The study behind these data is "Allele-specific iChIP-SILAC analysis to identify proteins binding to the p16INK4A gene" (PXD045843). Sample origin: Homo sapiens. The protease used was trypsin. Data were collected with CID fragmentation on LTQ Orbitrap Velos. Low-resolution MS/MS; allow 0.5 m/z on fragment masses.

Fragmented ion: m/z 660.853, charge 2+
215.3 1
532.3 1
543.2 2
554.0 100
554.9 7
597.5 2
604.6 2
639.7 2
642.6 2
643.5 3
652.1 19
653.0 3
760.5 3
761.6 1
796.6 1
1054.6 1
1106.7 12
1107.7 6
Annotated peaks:
554.0	y9(2+)
652.1	parent-H2O(2+)
1106.7	y9
1107.7	y9 13C
215.3	b2
1054.6	b9
Possible sequences:
* LTPEEEEILNK[Label:13C(6)]: 65%